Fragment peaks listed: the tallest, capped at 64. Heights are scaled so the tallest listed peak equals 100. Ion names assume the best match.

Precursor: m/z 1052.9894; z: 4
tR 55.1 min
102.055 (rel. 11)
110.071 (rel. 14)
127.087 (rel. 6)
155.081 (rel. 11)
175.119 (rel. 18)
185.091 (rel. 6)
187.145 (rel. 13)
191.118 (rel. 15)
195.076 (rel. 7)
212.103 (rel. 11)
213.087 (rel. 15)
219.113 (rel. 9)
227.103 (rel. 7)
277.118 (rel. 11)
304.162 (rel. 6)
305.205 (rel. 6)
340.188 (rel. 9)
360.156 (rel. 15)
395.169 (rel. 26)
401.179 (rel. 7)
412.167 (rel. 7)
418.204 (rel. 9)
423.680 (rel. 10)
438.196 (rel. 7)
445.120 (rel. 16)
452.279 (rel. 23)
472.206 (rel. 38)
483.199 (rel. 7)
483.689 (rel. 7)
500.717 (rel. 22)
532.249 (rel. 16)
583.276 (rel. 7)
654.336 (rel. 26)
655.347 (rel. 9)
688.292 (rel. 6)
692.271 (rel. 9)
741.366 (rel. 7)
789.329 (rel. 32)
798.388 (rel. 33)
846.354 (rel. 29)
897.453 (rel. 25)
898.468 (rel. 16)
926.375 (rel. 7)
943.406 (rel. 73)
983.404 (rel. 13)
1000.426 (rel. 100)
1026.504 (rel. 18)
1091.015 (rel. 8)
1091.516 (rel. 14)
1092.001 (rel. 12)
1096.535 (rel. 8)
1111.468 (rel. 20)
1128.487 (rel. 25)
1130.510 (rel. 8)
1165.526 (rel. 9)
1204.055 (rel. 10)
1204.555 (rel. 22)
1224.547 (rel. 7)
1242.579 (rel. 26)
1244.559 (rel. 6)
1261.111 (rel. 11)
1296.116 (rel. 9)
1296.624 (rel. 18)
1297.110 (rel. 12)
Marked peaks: 175.119 -> y1; 304.162 -> y2; 418.204 -> y3; 532.249 -> y4; 692.271 -> y5; 789.329 -> y6; 395.169 -> y6 2+; 846.354 -> y7; 423.680 -> y7 2+; 943.406 -> y8; 472.206 -> y8 2+; 1000.426 -> y9; 500.717 -> y9 2+; 1128.487 -> y10; 452.279 -> b1; 654.336 -> b3; 741.366 -> b4; 798.388 -> b5; 897.453 -> b6; 1026.504 -> b7; 1242.579 -> b9; 1091.015 -> b18 2+; 1204.055 -> b20 2+; 1296.116 -> b22 2+; 401.179 -> y3-NH3; 926.375 -> y8-NH3; 983.404 -> y9-NH3; 1111.468 -> y10-NH3; 127.087 -> int. GP-CO; 155.081 -> int. GP; 185.091 -> int. PS; 191.118 -> int. FA-CO; 212.103 -> int. PN; 219.113 -> int. FA; 227.103 -> int. EP; 277.118 -> int. FE; 340.188 -> int. PEI; 412.167 -> int. PGPC[Carbamidomethyl]; 438.196 -> int. PNPE; 102.055 -> E immonium; 110.071 -> H immonium; 655.347 -> b3 isotope; 898.468 -> b6 isotope; 1091.516 -> b18 2+ isotope; 1092.001 -> b18 2+ 2nd isotope; 1204.555 -> b20 2+ isotope; 1296.624 -> b22 2+ isotope; 1297.110 -> b22 2+ 2nd isotope
Leading candidate: [iTRAQ8plex]-FSDSGVESEPSSFATHPNPEIAFETLQGPGPC[Carbamidomethyl]NNER
Est. probability: 0.99
Theoretical neutral mass: 4207.9336 Da
Mass error: -1.2 ppm
Explained intensity: 85%
Backbone bonds with an ion: 20 of 35
Source protein: Family with sequence similarity 135, member A (Fam135a, A0A8I5ZQV8)
Location: 793-828
Neutral mass: 4207.928 Da

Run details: The origin of the sample is Rattus rattus. Proteolytic enzyme: trypsin. The instrument in this experiment was LTQ Orbitrap Velos; ions were fragmented by HCD.